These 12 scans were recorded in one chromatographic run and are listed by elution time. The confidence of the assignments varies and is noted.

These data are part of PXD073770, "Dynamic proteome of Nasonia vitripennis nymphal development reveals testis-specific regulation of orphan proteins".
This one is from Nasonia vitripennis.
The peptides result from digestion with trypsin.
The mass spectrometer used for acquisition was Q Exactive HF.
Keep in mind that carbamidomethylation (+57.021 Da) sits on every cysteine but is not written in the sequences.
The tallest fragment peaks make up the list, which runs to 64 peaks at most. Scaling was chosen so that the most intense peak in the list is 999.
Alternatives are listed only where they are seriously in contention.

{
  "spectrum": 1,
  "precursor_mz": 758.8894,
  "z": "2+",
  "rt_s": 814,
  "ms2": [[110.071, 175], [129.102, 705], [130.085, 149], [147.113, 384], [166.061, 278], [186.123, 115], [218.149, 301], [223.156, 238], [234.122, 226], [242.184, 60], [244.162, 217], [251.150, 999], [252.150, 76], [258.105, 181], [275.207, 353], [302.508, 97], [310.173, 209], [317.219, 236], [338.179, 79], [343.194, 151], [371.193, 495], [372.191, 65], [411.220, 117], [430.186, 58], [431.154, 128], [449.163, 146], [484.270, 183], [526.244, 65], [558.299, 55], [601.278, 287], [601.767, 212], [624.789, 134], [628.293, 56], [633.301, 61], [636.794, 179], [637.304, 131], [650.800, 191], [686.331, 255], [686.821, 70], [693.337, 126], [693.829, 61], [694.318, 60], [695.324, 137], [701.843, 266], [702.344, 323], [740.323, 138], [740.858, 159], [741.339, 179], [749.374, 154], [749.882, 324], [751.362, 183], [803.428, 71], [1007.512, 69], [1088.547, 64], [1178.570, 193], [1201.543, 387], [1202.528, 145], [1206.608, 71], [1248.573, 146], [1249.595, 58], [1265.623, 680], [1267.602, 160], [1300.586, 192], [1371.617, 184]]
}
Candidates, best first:
1. LHSGNGFTSNTRPK selected as M+1 (0.99)
Explained intensity: 46%; Cleavages seen: 7 of 13; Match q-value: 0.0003; Measured neutral mass: 1515.764 Da (M+1 peak); Stretches of unproven order: G4-N5, G6-F7, T8-R12
Identified fragments:
110.071 imm H
129.102 y_1-H2O
130.085 y_1-NH3
147.113 y_1
223.156 a_2
244.162 y_2
251.150 b_2
338.179 b_3
624.789 y_12-NH3²⁺
628.293 b_12-NH3²⁺
633.301 y_12²⁺
636.794 b_12²⁺
693.337 y_13-NH3²⁺
695.324 b_7-H2O
701.843 y_13²⁺
702.344 y_13²⁺+i
749.374 parent-H2O²⁺
749.882 parent-NH3²⁺
803.428 y_7
1007.512 y_9
1178.570 y_11
1248.573 y_12-NH3
1265.623 y_12

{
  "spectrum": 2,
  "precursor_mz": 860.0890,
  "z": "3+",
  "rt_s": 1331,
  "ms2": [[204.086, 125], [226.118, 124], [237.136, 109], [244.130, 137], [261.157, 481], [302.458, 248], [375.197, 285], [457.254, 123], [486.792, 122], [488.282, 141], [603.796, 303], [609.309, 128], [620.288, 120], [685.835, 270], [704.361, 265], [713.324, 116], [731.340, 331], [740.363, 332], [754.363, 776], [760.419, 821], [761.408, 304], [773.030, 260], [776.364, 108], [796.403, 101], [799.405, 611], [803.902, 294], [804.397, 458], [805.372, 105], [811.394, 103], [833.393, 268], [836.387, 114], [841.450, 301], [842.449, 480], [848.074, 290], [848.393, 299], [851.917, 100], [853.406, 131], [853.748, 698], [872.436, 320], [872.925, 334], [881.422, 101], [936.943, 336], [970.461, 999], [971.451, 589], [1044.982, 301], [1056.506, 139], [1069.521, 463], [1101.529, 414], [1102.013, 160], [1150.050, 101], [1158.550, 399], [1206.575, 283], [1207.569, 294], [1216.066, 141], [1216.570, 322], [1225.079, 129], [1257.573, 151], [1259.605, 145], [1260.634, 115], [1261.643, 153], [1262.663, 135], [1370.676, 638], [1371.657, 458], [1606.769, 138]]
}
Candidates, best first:
1. LRQQASDQESNLHVHESELNNK selected as M+2 (0.99)
Explained intensity: 60%; Cleavages seen: 11 of 21; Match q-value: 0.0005; Measured neutral mass: 2577.245 Da (M+2 peak); Stretches of unproven order: L1-D7, Q8-E9, S10-N11, S17-E18, N21-K22
Identified fragments:
237.136 int HV
244.130 y_2-NH3
261.157 y_2
375.197 y_3
488.282 y_4
603.796 y_10²⁺
620.288 b_11-H2O²⁺
685.835 b_12²⁺
704.361 y_6
754.363 b_13²⁺
799.405 b_7
803.902 b_14²⁺
804.397 b_14²⁺+i
833.393 y_7
853.406 parent-H2O³⁺
853.748 parent-NH3³⁺
872.436 b_15²⁺
936.943 b_16²⁺
970.461 y_8
971.451 b_17-H2O²⁺
1044.982 b_18²⁺
1056.506 b_9
1069.521 y_9
1101.529 b_19²⁺
1150.050 b_20-NH3²⁺
1158.550 b_20²⁺
1206.575 y_10
1207.569 y_10+i
1257.573 b_11
1370.676 b_12
1606.769 b_14

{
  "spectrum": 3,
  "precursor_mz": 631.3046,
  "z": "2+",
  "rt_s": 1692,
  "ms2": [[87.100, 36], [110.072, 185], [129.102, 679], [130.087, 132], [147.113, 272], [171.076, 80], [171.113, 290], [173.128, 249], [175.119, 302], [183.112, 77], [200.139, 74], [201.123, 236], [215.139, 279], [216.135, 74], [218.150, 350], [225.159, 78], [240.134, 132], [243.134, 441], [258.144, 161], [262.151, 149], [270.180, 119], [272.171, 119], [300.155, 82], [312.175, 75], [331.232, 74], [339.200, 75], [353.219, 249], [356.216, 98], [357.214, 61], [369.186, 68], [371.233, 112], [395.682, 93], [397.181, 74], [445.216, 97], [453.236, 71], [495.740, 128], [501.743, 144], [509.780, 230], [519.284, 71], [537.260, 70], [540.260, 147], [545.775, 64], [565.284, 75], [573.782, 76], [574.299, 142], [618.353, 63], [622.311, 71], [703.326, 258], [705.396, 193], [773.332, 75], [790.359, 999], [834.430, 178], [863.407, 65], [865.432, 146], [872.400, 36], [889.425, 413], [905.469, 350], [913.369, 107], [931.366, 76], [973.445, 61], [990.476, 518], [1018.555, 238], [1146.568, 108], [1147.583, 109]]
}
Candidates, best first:
1. STAHCW[+15.9949]ATIAK (0.70)
Measured neutral mass: 1260.595 Da
Identified fragments:
110.072 imm H
129.102 y_1-H2O
130.087 y_1-NH3
147.113 y_1
171.076 b_2-H2O
200.139 y_2-H2O
201.123 y_2-NH3
218.150 y_2
331.232 y_3
369.186 a_4
397.181 b_4
501.743 y_8²⁺
537.260 y_9²⁺
705.396 y_6
865.432 y_7
913.369 b_8-H2O
931.366 b_8

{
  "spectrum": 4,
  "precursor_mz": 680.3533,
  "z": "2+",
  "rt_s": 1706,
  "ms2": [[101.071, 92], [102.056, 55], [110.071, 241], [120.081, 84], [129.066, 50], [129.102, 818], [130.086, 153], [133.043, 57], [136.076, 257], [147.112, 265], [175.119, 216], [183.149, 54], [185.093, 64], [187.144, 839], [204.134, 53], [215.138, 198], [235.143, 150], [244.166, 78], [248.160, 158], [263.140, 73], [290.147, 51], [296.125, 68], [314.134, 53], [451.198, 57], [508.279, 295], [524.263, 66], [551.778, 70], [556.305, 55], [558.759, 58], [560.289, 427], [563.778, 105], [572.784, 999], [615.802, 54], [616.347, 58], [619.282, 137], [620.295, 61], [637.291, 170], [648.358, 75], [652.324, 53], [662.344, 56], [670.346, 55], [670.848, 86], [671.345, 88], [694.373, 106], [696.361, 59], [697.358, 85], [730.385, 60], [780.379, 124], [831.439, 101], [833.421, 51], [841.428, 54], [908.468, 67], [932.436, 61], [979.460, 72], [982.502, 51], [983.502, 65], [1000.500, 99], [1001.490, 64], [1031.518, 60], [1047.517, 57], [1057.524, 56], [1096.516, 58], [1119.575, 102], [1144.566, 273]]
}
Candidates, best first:
1. TLPSEHSVPYTK selected as M+1 (0.99)
Explained intensity: 63%; Cleavages seen: 7 of 11; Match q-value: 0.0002; Measured neutral mass: 1358.692 Da (M+1 peak); Stretches of unproven order: T1-L2, S4-E5, S7-V8, P9-Y10
Identified fragments:
102.056 imm E
110.071 imm H
129.102 y_1-H2O
130.086 y_1-NH3
136.076 imm Y
147.112 y_1
185.093 int PS
187.144 a_2
215.138 b_2
248.160 y_2
296.125 int PSE-H2O
314.134 int PSE
508.279 y_4
524.263 y_9²⁺
563.778 y_10-H2O²⁺
572.784 y_10²⁺
637.291 int PSEHSV
670.848 parent-H2O²⁺
671.345 parent-NH3²⁺
694.373 y_6
831.439 y_7
833.421 b_8-H2O
1047.517 y_9
1144.566 y_10

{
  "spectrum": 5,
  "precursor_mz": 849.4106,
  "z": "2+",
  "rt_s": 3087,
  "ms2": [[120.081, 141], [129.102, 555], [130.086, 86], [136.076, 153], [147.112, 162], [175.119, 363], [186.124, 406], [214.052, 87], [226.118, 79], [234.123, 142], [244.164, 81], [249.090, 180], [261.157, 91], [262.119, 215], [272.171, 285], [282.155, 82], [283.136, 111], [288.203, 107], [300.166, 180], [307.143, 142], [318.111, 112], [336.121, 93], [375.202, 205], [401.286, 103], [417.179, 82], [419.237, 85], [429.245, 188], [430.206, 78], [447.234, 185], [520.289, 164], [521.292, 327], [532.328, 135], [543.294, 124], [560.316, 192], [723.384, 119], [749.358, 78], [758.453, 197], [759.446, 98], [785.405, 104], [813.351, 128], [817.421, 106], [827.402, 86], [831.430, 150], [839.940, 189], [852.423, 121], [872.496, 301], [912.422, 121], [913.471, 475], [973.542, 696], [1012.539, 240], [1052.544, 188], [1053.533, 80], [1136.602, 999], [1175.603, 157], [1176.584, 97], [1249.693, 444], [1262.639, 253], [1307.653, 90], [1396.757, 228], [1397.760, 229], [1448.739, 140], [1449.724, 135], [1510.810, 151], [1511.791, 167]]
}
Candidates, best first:
1. TM[+15.9949]SVSYVGASSPLEPR selected as M+1 (0.99)
Explained intensity: 21%; Cleavages seen: 8 of 15; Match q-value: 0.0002; Measured neutral mass: 1696.807 Da (M+1 peak); Stretches of unproven order: T1-M2, G8-E14
Identified fragments:
136.076 imm Y
175.119 y_1
249.090 b_2
272.171 y_2
318.111 b_3-H2O
336.121 b_3
417.179 b_4-H2O
913.471 y_9
1012.539 y_10
1175.603 y_11
1262.639 y_12
1448.739 y_14

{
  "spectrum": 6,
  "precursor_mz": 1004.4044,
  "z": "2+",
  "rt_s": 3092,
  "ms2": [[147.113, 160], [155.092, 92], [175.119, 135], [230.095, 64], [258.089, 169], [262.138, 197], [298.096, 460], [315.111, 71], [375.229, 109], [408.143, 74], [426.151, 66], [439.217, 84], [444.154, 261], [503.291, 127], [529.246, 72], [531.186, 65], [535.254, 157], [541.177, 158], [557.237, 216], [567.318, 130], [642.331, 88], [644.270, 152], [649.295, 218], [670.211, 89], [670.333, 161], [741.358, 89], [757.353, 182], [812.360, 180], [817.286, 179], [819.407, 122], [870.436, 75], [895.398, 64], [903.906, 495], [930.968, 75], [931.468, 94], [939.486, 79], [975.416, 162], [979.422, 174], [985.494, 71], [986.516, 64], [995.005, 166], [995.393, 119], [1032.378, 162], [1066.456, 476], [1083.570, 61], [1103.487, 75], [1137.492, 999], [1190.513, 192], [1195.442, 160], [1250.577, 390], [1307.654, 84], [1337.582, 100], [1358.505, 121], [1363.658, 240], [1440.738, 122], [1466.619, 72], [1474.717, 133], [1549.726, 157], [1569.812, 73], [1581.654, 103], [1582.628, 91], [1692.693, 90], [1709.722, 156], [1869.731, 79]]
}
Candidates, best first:
1. HCQDEFSQYYNCIDK selected as M+1 (0.99)
Explained intensity: 38%; Cleavages seen: 14 of 14; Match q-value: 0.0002; Measured neutral mass: 2006.794 Da (M+1 peak); Stretches of unproven order: none
Identified fragments:
147.113 y_1
262.138 y_2
298.096 b_2
375.229 y_3
408.143 b_3-H2O
426.151 b_3
444.154 b_7-NH3²⁺
535.254 y_4
541.177 b_4
649.295 y_5
812.360 y_6
817.286 b_6
975.416 y_7
995.393 parent-NH3²⁺
1032.378 b_8
1103.487 y_8
1190.513 y_9
1195.442 b_9
1337.582 y_10
1358.505 b_10
1466.619 y_11
1581.654 y_12
1692.693 y_13-NH3
1709.722 y_13
1869.731 y_14

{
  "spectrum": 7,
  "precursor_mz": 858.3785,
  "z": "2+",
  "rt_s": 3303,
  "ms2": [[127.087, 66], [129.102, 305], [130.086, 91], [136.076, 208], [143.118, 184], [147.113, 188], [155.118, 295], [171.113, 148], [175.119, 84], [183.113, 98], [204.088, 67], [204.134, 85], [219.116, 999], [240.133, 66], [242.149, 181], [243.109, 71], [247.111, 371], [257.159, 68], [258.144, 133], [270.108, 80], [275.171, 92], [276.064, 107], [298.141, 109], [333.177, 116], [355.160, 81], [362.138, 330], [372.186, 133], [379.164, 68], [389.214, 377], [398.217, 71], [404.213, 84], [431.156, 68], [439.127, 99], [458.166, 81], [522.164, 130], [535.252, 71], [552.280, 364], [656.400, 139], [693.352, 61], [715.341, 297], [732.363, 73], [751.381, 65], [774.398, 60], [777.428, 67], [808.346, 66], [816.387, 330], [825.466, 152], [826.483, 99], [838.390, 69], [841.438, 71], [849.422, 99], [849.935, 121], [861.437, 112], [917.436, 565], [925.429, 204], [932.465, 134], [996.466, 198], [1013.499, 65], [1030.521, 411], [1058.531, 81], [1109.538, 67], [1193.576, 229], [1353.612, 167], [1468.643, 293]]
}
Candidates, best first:
1. M[+15.9949]VDCYLTTYYNQK selected as M+1 (0.99)
Explained intensity: 65%; Cleavages seen: 11 of 12; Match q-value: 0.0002; Measured neutral mass: 1714.742 Da (M+1 peak); Stretches of unproven order: M1-V2
Identified fragments:
129.102 y_1-H2O
130.086 y_1-NH3
136.076 imm Y
147.113 y_1
183.113 b_2-CH4SO
219.116 a_2
243.109 int NQ
247.111 b_2
257.159 y_2-H2O
258.144 y_2-NH3
275.171 y_2
276.064 int DC
298.141 b_3-CH4SO
362.138 b_3
372.186 y_3-NH3
389.214 y_3
439.127 int DCY
458.166 b_4-CH4SO
522.164 b_4
535.252 y_4-NH3
552.280 y_4
715.341 y_5
816.387 y_6
917.436 y_7
1013.499 y_8-NH3
1030.521 y_8
1193.576 y_9
1353.612 y_10
1468.643 y_11

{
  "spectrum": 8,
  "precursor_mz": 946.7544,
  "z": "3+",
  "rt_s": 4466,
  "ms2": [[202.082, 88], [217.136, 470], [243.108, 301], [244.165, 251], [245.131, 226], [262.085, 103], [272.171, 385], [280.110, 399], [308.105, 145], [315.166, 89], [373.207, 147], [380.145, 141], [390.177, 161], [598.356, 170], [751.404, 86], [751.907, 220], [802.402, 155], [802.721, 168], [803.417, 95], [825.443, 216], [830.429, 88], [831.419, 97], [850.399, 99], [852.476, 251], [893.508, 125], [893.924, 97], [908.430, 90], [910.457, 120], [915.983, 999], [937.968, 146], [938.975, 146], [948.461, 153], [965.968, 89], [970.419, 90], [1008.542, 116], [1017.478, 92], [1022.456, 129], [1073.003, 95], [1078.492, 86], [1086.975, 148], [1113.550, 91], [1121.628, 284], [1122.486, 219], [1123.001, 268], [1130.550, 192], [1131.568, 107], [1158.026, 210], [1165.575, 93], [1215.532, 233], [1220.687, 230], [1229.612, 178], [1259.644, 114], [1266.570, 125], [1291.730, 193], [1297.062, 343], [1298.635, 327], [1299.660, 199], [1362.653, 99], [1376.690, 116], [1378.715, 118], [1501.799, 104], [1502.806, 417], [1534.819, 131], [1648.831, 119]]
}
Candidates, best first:
1. IMYDAAENDDFDREEIATYEEVAK selected as M+1 (0.90)
Explained intensity: 19%; Cleavages seen: 8 of 23; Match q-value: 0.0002; Measured neutral mass: 2837.241 Da (M+1 peak); Stretches of unproven order: I1-M2, N8-D10, F11-I16, A17-K24
Identified fragments:
217.136 a_2
245.131 b_2
850.399 y_14²⁺
910.457 y_8
1022.456 y_17²⁺
1086.975 y_18²⁺
1122.486 y_19²⁺
1158.026 y_20²⁺
1215.532 y_21²⁺
1297.062 y_22²⁺

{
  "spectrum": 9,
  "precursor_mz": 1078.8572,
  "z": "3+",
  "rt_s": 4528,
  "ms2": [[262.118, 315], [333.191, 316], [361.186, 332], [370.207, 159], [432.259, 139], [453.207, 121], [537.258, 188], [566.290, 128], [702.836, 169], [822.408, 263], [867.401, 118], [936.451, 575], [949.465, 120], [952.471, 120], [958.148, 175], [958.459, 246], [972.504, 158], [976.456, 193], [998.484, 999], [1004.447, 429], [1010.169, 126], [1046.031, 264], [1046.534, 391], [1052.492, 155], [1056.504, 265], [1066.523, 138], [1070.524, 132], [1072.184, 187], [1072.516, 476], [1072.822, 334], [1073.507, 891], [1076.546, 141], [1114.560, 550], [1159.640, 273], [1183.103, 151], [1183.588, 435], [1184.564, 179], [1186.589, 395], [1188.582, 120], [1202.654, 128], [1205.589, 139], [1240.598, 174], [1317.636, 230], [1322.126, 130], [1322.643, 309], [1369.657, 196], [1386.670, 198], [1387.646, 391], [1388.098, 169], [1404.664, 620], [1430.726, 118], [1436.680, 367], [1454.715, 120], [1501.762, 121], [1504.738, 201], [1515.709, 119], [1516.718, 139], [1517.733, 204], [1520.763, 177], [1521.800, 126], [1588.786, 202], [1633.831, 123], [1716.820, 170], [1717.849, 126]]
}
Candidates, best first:
1. GFGVVEYDHPVESVQAISMLHNQQLYDR selected as M+3 (0.90)
2. GFGVVEYDHPVESVQ[+0.9840]AISMLHNQQLYDR selected as M+2 (0.05)
The extra dalton could be deamidation or an isotope peak.
Explained intensity: 50%; Cleavages seen: 16 of 27; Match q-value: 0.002; Measured neutral mass: 3233.550 Da (M+3 peak); Stretches of unproven order: G1-G3, V5-E6, D8-H9, P10-V14, Y26-R28
Identified fragments under the best match:
262.118 b_3
333.191 a_4
361.186 b_4
370.207 int QQL
453.207 y_3
537.258 y_8²⁺
566.290 y_4
702.836 y_11²⁺
822.408 y_6
936.451 y_7
976.456 a_9
1004.447 b_9
1072.184 parent-NH3³⁺
1072.516 parent-NH3³⁺+i
1073.507 y_8
1114.560 y_19²⁺
1186.589 y_9
1240.598 y_21²⁺
1317.636 y_10
1322.126 y_22²⁺
1387.646 y_11-NH3
1404.664 y_11
1515.709 b_14
1516.718 b_14+i
1517.733 y_12
1588.786 y_13

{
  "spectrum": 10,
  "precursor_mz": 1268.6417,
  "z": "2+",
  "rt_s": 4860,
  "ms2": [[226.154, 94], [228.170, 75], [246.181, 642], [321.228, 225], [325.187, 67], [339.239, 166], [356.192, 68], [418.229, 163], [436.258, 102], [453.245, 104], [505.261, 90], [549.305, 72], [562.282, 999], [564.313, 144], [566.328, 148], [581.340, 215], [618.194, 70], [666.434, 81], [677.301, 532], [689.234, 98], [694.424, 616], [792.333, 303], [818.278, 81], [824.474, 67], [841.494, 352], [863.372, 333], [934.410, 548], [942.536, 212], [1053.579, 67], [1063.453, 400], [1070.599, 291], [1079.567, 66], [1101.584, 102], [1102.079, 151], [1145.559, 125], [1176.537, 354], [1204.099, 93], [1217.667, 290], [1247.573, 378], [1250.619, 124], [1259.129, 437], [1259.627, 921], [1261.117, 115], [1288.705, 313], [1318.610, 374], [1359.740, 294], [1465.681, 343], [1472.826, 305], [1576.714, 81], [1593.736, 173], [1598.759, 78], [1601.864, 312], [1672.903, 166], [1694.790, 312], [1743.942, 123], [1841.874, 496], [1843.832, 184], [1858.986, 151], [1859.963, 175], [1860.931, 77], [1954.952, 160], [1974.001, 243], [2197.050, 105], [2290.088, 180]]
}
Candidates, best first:
1. KPLNQIFTQFAALEAADDGSGDVK selected as M+1 (0.99)
Explained intensity: 83%; Cleavages seen: 19 of 23; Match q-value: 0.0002; Measured neutral mass: 2535.269 Da (M+1 peak); Stretches of unproven order: N4-Q5, G21-D22, V23-K24
Identified fragments:
226.154 b_2
228.170 y_2-H2O
246.181 y_2
321.228 b_3-H2O
325.187 int PLN
339.239 b_3
356.192 int LNQ
418.229 y_4
436.258 b_4-NH3
453.245 int PLNQ
505.261 y_5
562.282 y_6
564.313 b_5-NH3
566.328 int PLNQI
581.340 b_5
694.424 b_6
792.333 y_8
824.474 b_7-NH3
841.494 b_7
863.372 y_9
934.410 y_10
942.536 b_8
1053.579 b_9-NH3
1063.453 y_11
1070.599 b_9
1145.559 b_22²⁺
1176.537 y_12
1204.099 y_23²⁺
1217.667 b_10
1247.573 y_13
1259.129 parent-H2O²⁺
1259.627 parent-NH3²⁺
1288.705 b_11
1318.610 y_14
1359.740 b_12
1465.681 y_15
1472.826 b_13
1576.714 y_16-NH3
1593.736 y_16
1601.864 b_14
1672.903 b_15
1694.790 y_17
1743.942 b_16
1954.952 y_19
1974.001 b_18
2197.050 y_21
2290.088 b_22

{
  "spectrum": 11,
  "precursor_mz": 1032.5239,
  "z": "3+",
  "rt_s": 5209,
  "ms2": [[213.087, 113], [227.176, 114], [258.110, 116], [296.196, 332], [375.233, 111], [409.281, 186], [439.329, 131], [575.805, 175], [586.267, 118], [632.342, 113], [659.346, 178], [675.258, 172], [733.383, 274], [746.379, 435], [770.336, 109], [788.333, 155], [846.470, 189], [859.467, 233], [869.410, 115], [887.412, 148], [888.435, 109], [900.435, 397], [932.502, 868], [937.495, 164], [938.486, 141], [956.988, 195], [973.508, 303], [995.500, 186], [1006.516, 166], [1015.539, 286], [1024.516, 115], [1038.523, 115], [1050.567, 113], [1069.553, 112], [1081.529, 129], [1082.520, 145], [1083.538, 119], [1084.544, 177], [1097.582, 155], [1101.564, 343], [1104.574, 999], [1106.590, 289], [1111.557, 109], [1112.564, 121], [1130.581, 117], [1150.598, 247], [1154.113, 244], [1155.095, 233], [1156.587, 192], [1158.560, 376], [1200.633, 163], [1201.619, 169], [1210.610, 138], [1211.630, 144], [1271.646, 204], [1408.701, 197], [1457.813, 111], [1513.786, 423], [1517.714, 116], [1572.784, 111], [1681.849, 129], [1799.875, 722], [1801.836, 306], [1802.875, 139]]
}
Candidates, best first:
1. ADGSSQEIVPVVLPMYHIYGMSTIMLSR selected as M+1 (0.90)
Explained intensity: 39%; Cleavages seen: 12 of 27; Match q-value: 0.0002; Measured neutral mass: 3094.550 Da (M+1 peak); Stretches of unproven order: A1-E7, P10-V11, P14-Y16, M21-M25, L26-R28
Identified fragments:
296.196 int VPV
375.233 y_3
409.281 int IVPV
675.258 b_7
770.336 b_8-H2O
788.333 b_8
869.410 b_9-H2O
887.412 b_9
900.435 y_15²⁺
938.486 y_8
956.988 y_16²⁺
995.500 y_9
1006.516 y_17²⁺
1083.538 b_11
1084.544 b_11+i
1104.574 y_19²⁺
1154.113 y_20²⁺
1158.560 y_10
1271.646 y_11
1408.701 y_12
1799.875 y_15

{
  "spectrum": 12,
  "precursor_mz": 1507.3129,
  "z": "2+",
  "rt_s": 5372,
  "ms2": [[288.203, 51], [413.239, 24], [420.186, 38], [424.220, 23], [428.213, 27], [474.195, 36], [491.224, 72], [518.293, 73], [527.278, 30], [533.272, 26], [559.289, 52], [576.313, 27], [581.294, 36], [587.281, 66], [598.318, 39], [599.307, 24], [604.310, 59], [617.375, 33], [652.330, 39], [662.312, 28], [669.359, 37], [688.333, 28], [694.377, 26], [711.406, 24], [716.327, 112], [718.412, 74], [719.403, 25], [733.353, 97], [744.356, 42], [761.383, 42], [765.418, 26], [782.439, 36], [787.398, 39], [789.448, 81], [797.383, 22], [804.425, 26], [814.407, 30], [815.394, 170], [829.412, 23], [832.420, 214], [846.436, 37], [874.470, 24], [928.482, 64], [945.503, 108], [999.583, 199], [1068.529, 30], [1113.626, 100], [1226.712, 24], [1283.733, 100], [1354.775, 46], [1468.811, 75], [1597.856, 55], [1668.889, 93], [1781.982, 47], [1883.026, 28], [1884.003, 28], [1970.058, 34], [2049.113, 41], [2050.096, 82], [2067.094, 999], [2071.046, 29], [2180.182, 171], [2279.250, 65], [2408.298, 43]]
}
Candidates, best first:
1. AYANALEVIPSTLAENAGLNPIATVTELR selected as M+2 (0.99)
Explained intensity: 82%; Cleavages seen: 21 of 28; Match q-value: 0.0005; Measured neutral mass: 3012.611 Da (M+2 peak); Stretches of unproven order: A1-N4, P21-I22, T24-V25, T26-E27, L28-R29
Identified fragments:
288.203 y_2
413.239 int ALEV
420.186 b_4
428.213 int NALE
474.195 b_5-NH3
491.224 b_5
518.293 y_4
576.313 a_6
587.281 b_6-NH3
599.307 int PSTLAE
604.310 b_6
716.327 b_7-NH3
718.412 y_6
733.353 b_7
789.448 y_7
804.425 a_8
814.407 b_8-H2O
815.394 b_8-NH3
832.420 b_8
928.482 b_9-NH3
945.503 b_9
999.583 y_9
1113.626 y_10
1226.712 y_11
1283.733 y_12
1354.775 y_13
1468.811 y_14
1597.856 y_15
1668.889 y_16
1781.982 y_17
1883.026 y_18
1970.058 y_19
2049.113 y_20-H2O
2050.096 y_20-NH3
2067.094 y_20
2180.182 y_21
2279.250 y_22
2408.298 y_23